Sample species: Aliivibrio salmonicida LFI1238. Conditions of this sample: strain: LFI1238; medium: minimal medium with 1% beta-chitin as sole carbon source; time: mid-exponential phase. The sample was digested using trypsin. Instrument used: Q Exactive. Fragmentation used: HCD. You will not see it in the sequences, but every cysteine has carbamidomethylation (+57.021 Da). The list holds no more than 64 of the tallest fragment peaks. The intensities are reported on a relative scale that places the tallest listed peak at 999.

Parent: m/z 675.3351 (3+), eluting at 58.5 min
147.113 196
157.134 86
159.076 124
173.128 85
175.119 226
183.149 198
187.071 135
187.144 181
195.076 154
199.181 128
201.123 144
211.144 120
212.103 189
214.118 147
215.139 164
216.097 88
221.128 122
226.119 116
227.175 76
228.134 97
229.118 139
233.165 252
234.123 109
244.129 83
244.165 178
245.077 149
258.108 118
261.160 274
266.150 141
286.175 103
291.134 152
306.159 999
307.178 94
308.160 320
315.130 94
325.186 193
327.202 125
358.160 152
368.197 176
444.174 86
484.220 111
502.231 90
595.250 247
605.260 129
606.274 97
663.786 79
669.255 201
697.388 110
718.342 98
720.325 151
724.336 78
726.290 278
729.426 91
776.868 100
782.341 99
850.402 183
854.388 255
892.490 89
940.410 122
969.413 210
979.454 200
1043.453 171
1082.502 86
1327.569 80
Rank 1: NPLFLLDEIDKMSSDMR, 99%
Modifications: none; Chemical formula: C87H142N22O29S2; Error: +4.0 ppm; Matched intensity: 40%; Bond coverage: 13 of 16; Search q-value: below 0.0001; Stretches of unproven order: N1-P2, S13-D15
Assigned peaks:
147.113 196 unassigned
157.134 86 unassigned
159.076 124 unassigned
173.128 85 unassigned
175.119 226 y1
183.149 198 unassigned
187.071 135 unassigned
187.144 181 unassigned
195.076 154 b2-NH3
199.181 128 unassigned
201.123 144 unassigned
211.144 120 unassigned
212.103 189 b2
214.118 147 unassigned
215.139 164 unassigned
216.097 88 unassigned
221.128 122 unassigned
226.119 116 unassigned
227.175 76 unassigned
228.134 97 unassigned
229.118 139 unassigned
233.165 252 unassigned
234.123 109 unassigned
244.129 83 unassigned
244.165 178 unassigned
245.077 149 unassigned
258.108 118 unassigned
261.160 274 unassigned
266.150 141 unassigned
286.175 103 unassigned
291.134 152 unassigned
306.159 999 y2
307.178 94 b3-H2O
308.160 320 b3-NH3
315.130 94 unassigned
325.186 193 b3
327.202 125 unassigned
358.160 152 LDE internal
368.197 176 unassigned
444.174 86 unassigned
484.220 111 unassigned
502.231 90 unassigned
595.250 247 y5
605.260 129 unassigned
606.274 97 y10++
663.786 79 y11++
669.255 201 unassigned
697.388 110 unassigned
718.342 98 unassigned
720.325 151 y12++
724.336 78 unassigned
726.290 278 y6
729.426 91 unassigned
776.868 100 y13++
782.341 99 unassigned
850.402 183 y14++
854.388 255 y7
892.490 89 unassigned
940.410 122 unassigned
969.413 210 y8
979.454 200 unassigned
1043.453 171 unassigned
1082.502 86 y9
1327.569 80 unassigned
Looks chimeric with: GEQELLNTVNFIMDEM(+15.99)K (3+, m/z 676.32): y1 147.11, b2 187.07, b3 315.13, b4 444.17, y5 669.26, y6 782.34, y8 1043.45